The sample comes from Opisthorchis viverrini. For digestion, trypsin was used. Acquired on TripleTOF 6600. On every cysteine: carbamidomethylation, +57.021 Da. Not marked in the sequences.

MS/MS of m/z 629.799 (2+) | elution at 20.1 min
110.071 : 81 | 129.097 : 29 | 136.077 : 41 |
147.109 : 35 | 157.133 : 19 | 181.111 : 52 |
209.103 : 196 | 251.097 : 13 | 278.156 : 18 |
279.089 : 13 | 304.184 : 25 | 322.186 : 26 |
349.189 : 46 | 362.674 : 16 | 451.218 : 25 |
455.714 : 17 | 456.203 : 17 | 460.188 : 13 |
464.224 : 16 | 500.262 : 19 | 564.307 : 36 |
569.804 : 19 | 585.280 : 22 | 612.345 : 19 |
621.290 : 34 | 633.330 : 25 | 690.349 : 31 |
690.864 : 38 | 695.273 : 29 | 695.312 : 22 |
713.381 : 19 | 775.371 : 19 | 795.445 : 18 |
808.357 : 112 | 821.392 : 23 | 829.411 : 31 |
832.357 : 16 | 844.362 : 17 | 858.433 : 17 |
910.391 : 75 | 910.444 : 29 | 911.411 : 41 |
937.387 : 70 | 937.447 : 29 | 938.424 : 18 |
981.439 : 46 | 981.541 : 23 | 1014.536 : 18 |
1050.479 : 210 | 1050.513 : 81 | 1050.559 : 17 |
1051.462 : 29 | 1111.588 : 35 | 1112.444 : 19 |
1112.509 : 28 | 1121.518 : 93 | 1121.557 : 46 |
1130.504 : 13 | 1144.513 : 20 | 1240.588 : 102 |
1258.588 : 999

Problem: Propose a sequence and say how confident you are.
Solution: HALELCADAMK (99%)

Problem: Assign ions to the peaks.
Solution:
p 1258.588
y9 1050.479
b2 209.103
y7 808.357
y10 1121.518
imm. H 110.071
b8 910.391
a2 181.111
y3 349.189
b9 981.439
b5 564.307
p-NH3(2+) 621.290
y6 695.273
b3 322.186
y2 278.156
b8(2+) 455.714
b6(2+) 362.674
y4 464.224